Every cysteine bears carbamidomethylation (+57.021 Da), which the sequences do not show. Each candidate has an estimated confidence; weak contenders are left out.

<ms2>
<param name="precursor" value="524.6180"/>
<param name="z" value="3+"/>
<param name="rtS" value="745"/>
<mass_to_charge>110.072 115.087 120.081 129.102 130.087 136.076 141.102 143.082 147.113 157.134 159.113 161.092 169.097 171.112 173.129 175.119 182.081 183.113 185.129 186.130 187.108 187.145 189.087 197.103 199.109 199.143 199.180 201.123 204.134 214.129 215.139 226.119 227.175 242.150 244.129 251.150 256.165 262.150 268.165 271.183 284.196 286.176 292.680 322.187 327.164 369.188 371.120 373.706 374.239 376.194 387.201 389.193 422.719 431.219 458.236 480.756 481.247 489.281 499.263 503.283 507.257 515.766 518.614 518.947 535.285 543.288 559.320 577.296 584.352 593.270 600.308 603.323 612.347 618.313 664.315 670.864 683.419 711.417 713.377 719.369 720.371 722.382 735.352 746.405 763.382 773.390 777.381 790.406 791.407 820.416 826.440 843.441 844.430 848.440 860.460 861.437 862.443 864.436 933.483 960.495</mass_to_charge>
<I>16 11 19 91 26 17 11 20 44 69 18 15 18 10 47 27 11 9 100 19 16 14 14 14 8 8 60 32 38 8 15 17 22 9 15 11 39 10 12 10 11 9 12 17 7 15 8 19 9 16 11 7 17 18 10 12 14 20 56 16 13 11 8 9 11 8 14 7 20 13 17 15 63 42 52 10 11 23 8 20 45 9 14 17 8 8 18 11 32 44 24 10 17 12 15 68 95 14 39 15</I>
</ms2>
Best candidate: GRPSTIVDKDEGLGK
P(correct): 99%
Elemental formula: C66H114N20O24; Monoisotopic mass: 1570.8315 Da; Intensity explained: 34%; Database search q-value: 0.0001
Peak annotations:
129.102,y1-H2O
130.087,y1-NH3
147.113,y1
159.113,y3++
187.108,y2-NH3
197.103,b2-NH3
204.134,y2
214.129,b2
373.706,y7++
374.239,y4
431.219,y8++
480.756,y9++
481.247,b5-H2O
499.263,b5
503.283,y5
518.614,p-H2O+++
518.947,p-NH3+++
535.285,b10++
584.352,a6
612.347,b6
618.313,y6
670.864,y13-H2O++
683.419,a7
711.417,b7
713.377,b14++
746.405,y7
826.440,b8
861.437,y8
960.495,y9

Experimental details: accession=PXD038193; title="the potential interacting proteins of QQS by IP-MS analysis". Source species: Arabidopsis thaliana. Enzymatic digestion was performed using trypsin. The measurements used LTQ as the mass spectrometer and HCD for fragmentation.